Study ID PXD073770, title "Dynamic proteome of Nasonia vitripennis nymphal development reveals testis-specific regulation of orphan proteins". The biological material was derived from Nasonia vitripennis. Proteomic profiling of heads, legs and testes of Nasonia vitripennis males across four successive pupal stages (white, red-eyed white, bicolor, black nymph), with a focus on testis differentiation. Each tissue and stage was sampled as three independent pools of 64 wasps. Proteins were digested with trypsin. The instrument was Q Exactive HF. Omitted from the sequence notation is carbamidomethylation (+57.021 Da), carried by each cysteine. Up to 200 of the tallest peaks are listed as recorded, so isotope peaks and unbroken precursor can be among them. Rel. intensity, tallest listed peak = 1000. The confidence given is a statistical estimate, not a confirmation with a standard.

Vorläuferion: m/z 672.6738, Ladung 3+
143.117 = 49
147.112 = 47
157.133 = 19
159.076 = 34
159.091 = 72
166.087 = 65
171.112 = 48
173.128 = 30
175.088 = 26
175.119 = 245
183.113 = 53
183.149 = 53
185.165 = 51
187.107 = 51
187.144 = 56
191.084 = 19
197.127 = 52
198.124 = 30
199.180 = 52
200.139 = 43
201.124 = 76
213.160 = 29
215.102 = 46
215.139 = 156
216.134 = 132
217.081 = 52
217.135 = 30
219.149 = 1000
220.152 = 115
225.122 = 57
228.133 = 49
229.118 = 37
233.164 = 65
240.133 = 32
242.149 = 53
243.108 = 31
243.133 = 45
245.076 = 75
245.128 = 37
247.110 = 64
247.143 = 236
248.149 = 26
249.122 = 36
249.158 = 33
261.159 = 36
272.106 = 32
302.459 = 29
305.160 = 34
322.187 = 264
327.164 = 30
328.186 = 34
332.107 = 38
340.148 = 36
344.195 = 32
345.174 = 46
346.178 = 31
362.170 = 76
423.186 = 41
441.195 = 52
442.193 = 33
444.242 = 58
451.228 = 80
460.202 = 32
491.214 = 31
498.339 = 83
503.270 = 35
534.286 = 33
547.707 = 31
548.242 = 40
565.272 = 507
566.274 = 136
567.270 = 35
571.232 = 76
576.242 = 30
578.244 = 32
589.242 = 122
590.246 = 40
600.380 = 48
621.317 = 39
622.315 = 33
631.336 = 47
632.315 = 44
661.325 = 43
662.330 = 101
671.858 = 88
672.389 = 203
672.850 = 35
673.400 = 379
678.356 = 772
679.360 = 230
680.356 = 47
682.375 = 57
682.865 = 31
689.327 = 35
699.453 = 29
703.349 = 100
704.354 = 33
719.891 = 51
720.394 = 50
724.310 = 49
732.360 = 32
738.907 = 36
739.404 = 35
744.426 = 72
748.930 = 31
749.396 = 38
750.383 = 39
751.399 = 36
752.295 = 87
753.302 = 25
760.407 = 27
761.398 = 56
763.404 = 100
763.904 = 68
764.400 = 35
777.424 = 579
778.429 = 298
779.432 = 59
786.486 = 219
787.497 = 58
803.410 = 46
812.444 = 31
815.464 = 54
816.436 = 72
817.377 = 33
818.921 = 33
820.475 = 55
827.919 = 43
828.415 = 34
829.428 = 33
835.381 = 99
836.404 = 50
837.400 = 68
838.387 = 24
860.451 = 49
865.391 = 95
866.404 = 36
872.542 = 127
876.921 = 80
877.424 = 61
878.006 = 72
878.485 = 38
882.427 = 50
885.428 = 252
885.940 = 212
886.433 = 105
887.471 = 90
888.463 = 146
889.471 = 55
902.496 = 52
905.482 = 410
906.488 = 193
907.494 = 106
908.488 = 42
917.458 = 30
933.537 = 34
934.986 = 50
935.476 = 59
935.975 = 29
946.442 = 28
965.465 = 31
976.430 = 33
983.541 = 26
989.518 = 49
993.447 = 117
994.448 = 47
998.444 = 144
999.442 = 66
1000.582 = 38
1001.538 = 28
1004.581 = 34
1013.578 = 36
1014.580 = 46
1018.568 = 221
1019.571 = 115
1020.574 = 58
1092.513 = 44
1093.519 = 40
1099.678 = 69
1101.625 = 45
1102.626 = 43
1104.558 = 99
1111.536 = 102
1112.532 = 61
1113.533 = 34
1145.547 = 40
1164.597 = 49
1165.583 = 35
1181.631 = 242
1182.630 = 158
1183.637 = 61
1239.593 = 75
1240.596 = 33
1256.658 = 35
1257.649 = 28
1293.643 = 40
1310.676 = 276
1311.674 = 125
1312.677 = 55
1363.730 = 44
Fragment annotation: 175.119: y1 +R, 322.187: y2 +F, 451.228: y3 +E, 565.272: y4 +N, 678.356: y5 +L, 777.424: y6 +V, 905.482: y7 +Q, 1018.568: y8 +L, 1181.631: y9 +Y, 1310.676: y10 +E, 719.891: y11²⁺ +K, 763.404: y12²⁺ +S, 827.919: y13²⁺ +E, 885.428: y14²⁺ +D, 247.143: b2 +FV, 362.170: b3 +D, 491.214: b4 +E, 578.244: b5 +S, 835.381: b7 +KE, 998.444: b8 +Y, 1111.536: b9 +L, 1239.593: b10 +Q, 305.160: y2-NH3, 548.242: y4-NH3, 661.325: y5-NH3, 887.471: y7-H2O, 888.463: y7-NH3, 444.242: y7-H2O²⁺, 1001.538: y8-NH3, 1164.597: y9-NH3, 1293.643: y10-NH3, 818.921: y13-H2O²⁺, 876.921: y14-NH3²⁺, 817.377: b7-H2O, 219.149: a2, 185.165: internal-VL-CO, 187.107: internal-VD-CO, 198.124: internal-SK-H2O, 200.139: internal-QV-CO, 213.160: internal-VL, 215.102: internal-VD, 216.134: internal-SK, 217.081: internal-ES, 228.133: internal-QV, 242.149: internal-LQ, 245.076: internal-DE, 327.164: internal-ESK-H2O, 332.107: internal-DES, 345.174: internal-ESK, 460.202: internal-DESK, 217.135: internal-SK 13C, 220.152: a2 13C, 248.149: b2 13C, 566.274: y4 13C, 679.360: y5 13C, 720.394: y11²⁺ 13C, 763.904: y12²⁺ 13C, 764.400: y12²⁺ 13C2, 778.429: y6 13C, 779.432: y6 13C2, 828.415: y13²⁺ 13C, 877.424: y14-NH3²⁺ 13C, 889.471: y7-NH3 13C, 906.488: y7 13C, 907.494: y7 13C2, 999.442: b8 13C, 1019.571: y8 13C, 1020.574: y8 13C2, 1112.532: b9 13C, 1113.533: b9 13C2, 1182.630: y9 13C, 1183.637: y9 13C2, 1240.596: b10 13C, 1311.674: y10 13C, 1312.677: y10 13C2
Assignment: FVDESKEYLQVLNEFR, high
PTMs: none
Mass error: -0.2 ppm
Bond coverage: 14 of 15
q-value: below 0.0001
Organism: Nasonia vitripennis
Measured neutral mass: 2015.000 Da
Order not shown by the fragments: F1-V2